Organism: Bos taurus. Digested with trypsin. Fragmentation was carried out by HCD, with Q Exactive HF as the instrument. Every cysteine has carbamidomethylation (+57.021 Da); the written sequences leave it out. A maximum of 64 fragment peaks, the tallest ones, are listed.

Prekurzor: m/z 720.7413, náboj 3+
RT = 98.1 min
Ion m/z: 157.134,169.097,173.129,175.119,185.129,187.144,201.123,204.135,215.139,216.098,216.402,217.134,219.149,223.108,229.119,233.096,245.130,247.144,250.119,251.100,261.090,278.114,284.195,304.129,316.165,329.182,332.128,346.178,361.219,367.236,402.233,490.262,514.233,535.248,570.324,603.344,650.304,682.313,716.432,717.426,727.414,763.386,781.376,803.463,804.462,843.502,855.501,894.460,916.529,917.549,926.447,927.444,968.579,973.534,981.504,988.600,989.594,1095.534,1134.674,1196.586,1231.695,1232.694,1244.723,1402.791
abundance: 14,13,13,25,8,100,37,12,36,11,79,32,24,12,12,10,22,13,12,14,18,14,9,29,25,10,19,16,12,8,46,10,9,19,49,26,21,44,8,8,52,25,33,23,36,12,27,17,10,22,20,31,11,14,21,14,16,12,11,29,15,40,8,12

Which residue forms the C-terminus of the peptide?
Arginine, i.e. R.

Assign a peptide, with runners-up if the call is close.
TLMEALVASYLIKPEVQVR
Probability correct: 99%

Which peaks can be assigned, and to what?
  175.119 y1
  187.144 a2
  215.139 b2
  284.195 int ALV
  332.128 int MEA
  346.178 b3
  727.414 y6
  843.502 y15^2
  855.501 y7
  968.579 y8
  973.534 y17^2
  1244.723 y10
  1402.791 y12
Likely also present: AHQANQLYPFAISLIESVR [z=3] - y3 361.219, y4 490.262, y5 603.344, y6 716.432, y7 803.463, b8 926.447, y11 1231.695